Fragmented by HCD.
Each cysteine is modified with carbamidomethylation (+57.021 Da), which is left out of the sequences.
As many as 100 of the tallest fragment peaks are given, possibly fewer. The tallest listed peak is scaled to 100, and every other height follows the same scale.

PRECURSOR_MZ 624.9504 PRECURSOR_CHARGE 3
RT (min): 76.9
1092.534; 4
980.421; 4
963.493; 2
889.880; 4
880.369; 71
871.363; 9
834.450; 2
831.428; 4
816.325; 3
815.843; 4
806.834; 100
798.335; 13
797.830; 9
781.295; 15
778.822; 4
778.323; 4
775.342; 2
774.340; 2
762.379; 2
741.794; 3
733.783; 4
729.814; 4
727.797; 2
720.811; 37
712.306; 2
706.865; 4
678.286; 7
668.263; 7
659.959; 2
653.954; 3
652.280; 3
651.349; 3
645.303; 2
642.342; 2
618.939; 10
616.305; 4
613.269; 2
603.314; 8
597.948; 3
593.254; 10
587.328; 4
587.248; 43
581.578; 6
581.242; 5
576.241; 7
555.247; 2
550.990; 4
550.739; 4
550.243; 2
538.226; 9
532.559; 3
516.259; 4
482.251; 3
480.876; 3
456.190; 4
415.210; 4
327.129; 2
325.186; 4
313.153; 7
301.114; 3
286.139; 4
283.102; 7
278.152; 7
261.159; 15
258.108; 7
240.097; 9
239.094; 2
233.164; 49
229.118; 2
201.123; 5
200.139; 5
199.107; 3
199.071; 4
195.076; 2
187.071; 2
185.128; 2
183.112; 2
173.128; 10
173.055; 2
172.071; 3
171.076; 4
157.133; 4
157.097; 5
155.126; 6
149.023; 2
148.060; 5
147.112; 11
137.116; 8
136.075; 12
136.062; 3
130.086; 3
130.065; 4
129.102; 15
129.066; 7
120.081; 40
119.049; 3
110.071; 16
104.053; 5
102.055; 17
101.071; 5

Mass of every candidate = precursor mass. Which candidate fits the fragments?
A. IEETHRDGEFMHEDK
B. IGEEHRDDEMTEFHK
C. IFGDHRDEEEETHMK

IFGDHRDEEEETHMK, option C. Matching the b and y ions to the spectrum gives 3 for A, 3 for B and 15 for C.

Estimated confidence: 0.90
Peak labels:
147.112: y1
278.152: y2
415.210: y3
516.259: y4
645.303: y5
774.340: y6
652.280: y10++
720.811: y11++
778.323: y12++
806.834: y13++
538.226: y13+++
880.369: y14++
587.248: y14+++
261.159: b2
550.243: b9++
729.814: b12++
798.335: b13++
129.102: y1-H2O
130.086: y1-NH3
797.830: y13-H2O++
871.363: y14-H2O++
233.164: a2
618.939: parent-H2O+++
173.055: int GD
102.055: imm. E
104.053: imm. M
110.071: imm. H
120.081: imm. F
778.822: y12++ isotope